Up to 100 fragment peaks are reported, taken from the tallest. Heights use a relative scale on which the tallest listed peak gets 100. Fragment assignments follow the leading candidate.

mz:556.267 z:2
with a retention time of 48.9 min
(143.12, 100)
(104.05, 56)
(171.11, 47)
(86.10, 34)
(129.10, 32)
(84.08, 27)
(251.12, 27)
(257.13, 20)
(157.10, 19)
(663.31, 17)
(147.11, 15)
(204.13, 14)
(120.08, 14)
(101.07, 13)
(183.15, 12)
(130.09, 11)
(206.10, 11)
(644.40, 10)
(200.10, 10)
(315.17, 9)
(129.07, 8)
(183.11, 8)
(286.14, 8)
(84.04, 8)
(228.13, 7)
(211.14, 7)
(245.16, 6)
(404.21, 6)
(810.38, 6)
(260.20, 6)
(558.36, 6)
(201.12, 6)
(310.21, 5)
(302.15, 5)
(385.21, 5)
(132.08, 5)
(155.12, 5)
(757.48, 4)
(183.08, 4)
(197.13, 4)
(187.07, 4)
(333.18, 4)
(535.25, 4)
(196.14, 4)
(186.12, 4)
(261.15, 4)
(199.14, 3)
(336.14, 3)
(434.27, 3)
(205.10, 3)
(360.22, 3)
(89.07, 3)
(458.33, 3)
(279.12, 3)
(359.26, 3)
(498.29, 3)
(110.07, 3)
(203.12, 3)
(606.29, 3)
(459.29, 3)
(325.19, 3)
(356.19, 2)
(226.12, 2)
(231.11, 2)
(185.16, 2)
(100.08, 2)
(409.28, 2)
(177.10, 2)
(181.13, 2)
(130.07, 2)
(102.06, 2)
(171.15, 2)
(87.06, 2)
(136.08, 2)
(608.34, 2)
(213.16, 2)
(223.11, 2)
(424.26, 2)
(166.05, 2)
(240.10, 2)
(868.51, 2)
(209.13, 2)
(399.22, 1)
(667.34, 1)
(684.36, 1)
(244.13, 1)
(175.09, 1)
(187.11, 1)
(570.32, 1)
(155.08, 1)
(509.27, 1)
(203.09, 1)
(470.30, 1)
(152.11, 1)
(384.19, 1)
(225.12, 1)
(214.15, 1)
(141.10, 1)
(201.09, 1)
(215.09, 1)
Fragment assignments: 147.11 = y1; 204.13 = y2; 333.18 = y3; 404.21 = y4; 535.25 = y5; 606.29 = y6; 663.31 = y7; 810.38 = y8; 171.11 = b2; 302.15 = b3; 129.10 = y1-H2O; 130.09 = y1-NH3; 186.12 = y2-H2O; 187.11 = y2-NH3; 315.17 = y3-H2O; 143.12 = a2; 101.07 = int. GA-CO; 129.07 = int. GA; 175.09 = int. AM-CO; 177.10 = int. FG-CO; 183.08 = int. AE-H2O; 187.07 = int. EG; 201.09 = int. AE; 203.09 = int. AM; 205.10 = int. FG; 251.12 = int. MF-CO; 279.12 = int. MF; 336.14 = int. MFG; 84.04 = imm. E-H2O; 84.08 = imm. K-NH3; 102.06 = imm. E; 104.05 = imm. M; 120.08 = imm. F
Sequence: AVMFGAMAEGK [99%]
Elemental formula: C48H78N12O14S2
Matched intensity: 61%
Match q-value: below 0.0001
Protein's organism: Priestia megaterium
Precursor neutral mass: 1110.519 Da
Stretches of unproven order: A1-V2
Likely interfering peptide: VGAQIGEVVIK, charge 2, m/z 556.84; its peaks: 157.10 = b2; 228.13 = b3; 260.20 = y2; 356.19 = b4; 359.26 = y3; 458.33 = y4; 644.40 = y6; 757.48 = y7

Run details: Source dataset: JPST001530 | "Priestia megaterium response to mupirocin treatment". Organism(s): Priestia megaterium NBRC 15308 = ATCC 14581. Sample conditions: strain: NBRC 15308 (ATCC 14581). Digest: trypsin. For these measurements the instrument was Q Exactive.